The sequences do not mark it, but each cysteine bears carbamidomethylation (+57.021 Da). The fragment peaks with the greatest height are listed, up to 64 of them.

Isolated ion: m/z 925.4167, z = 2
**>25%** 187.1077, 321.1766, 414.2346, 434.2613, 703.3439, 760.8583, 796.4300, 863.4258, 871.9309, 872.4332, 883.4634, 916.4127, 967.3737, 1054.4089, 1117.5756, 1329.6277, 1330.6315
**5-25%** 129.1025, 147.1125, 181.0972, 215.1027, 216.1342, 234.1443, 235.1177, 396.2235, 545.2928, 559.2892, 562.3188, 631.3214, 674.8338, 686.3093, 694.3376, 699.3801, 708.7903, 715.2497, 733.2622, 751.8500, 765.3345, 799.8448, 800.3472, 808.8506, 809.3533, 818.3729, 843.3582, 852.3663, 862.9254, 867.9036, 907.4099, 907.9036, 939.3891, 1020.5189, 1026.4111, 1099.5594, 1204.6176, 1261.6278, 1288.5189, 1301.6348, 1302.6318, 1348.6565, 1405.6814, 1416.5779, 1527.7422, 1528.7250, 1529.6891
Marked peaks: 1117.5756 -> y10 | 796.4300 -> y7 | 916.4127 -> prec-H2O++ | 703.3439 -> y14++ | 883.4634 -> y8 | 321.1766 -> y3 | 1054.4089 -> b11 | 760.8583 -> y15++ | 967.3737 -> b10 | 187.1077 -> a2 | 434.2613 -> y4 | 818.3729 -> y16++ | 1261.6278 -> y12 | 1416.5779 -> b14 | 562.3188 -> y5 | 215.1027 -> b2 | 216.1342 -> y2-H2O | 867.9036 -> y17++ | 699.3801 -> y6 | 1288.5189 -> b13 | 1020.5189 -> y9 | 559.2892 -> y10++ | 694.3376 -> y14-H2O++ | 234.1443 -> y2 | 1204.6176 -> y11 | 708.7903 -> b14++ | 809.3533 -> b16++ M+1 | 733.2622 -> b8 | 674.8338 -> y13++ | 715.2497 -> b8-H2O | 800.3472 -> b16-H2O++ M+1 | 765.3345 -> b15++ | 1405.6814 -> y14 | 129.1025 -> y1-H2O | 751.8500 -> y15-H2O++ | 545.2928 -> y5-NH3 | 808.8506 -> b16++ | 799.8448 -> b16-H2O++ | 843.3582 -> b17-H2O++ | 1026.4111 -> a11 | 235.1177 -> internal-PH | 631.3214 -> y12++ | 147.1125 -> y1 | 1099.5594 -> y10-H2O | 1348.6565 -> y13 | 852.3663 -> b17++
Best hit: DVDDGSGSPHSPHQLSSK (secure, 99%)
Calculated monoisotopic mass: 1848.8238 Da
Share of listed intensity explained: 65%
Species: Homo sapiens
Neutral mass: 1848.819 Da
Residues whose order the peaks leave open: none

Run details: In terms of species, the sample is from Homo sapiens. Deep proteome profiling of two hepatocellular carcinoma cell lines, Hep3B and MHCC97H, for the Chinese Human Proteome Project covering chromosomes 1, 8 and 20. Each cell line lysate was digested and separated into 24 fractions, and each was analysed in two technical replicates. Conditions of this sample: run type: fraction series; strain: Hep3B; material: cells; health: hepatocellular carcinoma; method: Q Exactive, data-dependent LC-MS/MS; fraction: fraction 17. Fragmentation: HCD.